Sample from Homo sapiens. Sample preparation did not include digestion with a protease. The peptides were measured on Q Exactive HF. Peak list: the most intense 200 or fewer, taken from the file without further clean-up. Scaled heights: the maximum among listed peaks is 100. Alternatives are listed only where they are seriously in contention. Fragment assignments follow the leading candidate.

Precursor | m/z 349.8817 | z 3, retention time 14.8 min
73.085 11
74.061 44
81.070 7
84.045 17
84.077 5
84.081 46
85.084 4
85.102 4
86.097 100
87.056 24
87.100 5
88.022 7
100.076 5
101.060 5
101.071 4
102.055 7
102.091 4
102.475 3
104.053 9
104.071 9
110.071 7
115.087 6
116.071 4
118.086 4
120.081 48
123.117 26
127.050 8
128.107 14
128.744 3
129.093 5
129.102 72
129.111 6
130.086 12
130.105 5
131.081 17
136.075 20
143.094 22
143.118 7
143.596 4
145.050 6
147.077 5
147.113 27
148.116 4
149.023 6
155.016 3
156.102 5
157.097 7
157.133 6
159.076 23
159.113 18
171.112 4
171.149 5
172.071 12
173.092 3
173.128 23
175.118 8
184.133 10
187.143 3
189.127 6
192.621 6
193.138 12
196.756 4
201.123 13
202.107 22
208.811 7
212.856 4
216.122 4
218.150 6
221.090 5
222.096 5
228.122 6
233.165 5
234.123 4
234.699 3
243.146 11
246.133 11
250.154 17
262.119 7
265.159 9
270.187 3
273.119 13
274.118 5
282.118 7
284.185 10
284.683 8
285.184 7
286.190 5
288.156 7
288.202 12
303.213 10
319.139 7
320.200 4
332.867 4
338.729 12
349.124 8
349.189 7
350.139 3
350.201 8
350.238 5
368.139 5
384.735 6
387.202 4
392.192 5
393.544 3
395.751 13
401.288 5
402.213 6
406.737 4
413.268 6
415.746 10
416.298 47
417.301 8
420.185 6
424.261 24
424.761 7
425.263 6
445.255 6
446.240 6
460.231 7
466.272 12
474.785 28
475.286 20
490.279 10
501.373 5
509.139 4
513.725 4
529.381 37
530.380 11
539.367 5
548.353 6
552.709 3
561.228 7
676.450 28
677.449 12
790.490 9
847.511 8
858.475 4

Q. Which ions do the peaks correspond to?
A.
147.113 y1 +K
74.061 y1++
303.213 y2 +R
416.298 y3 +L
529.381 y4 +I
676.450 y5 +F
338.729 y5++
790.490 y6 +N
395.751 y6++
847.511 y7 +G
424.261 y7++
474.785 y8++ +T
201.123 b2 +VT
129.102 y1-H2O
130.086 y1-NH3
415.746 y7-NH3++
466.272 y8-NH3++
173.128 a2
273.119 internal TGN
319.139 internal GNF
420.185 internal TGNF
84.081 imm. K-NH3
86.097 imm. L/I
87.056 imm. N
120.081 imm. F
85.084 imm. K-NH3 M+1
87.100 imm. L/I M+1
130.105 y1-H2O M+1
148.116 y1 M+1
417.301 y3 M+1
424.761 y7++ M+1
425.263 y7++ M+2
475.286 y8++ M+1
530.380 y4 M+1
677.449 y5 M+1

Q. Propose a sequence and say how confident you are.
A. VTGNFILRK
Probability correct: 99%
Competing matches: none found

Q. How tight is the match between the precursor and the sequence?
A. The calculated m/z is 349.8818, so the error is -0.4 ppm.

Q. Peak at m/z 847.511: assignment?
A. Ion: y7. m/z: 847.511. Corresponds to the last 7 residues (GNFILRK), charge 1+.

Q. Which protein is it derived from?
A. F-box only protein 22 (FBXO22, Q8NEZ5), residues 369 to 377.